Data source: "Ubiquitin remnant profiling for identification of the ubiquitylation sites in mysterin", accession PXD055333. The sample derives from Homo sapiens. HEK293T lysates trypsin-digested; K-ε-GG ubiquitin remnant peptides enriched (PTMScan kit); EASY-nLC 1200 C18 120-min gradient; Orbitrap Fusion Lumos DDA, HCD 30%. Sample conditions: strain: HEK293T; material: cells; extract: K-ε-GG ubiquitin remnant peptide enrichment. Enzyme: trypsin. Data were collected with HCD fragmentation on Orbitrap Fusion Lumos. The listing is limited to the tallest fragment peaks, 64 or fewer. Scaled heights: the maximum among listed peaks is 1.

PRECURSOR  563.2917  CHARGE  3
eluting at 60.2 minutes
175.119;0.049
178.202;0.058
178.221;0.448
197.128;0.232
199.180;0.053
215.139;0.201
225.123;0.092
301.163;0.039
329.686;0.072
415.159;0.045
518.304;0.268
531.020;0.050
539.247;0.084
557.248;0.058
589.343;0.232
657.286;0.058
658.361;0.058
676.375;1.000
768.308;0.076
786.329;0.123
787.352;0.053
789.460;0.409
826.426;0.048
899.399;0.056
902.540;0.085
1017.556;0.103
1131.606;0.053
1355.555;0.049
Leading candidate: ELENANDLLSATK[GG]R
How sure: 99%
Monoisotopic mass: 1686.8537 Da
Precursor mass error: -0.2 ppm
Explained intensity: 74%
Protein's organism: Homo sapiens
Measured neutral mass: 1686.853 Da
Order taken from the database: E1-A5, T12-K13
Fragment ions:
mz,ion
676.375,y5
789.460,y6
518.304,y3
589.343,y4
215.139,a2
786.329,b7
1017.556,y8
225.123,b2-H2O
902.540,y7
539.247,b5-H2O
768.308,b7-H2O
329.686,y5-H2O^2+
557.248,b5
658.361,y5-H2O
899.399,b8
1131.606,y9
175.119,y1
415.159,int NAND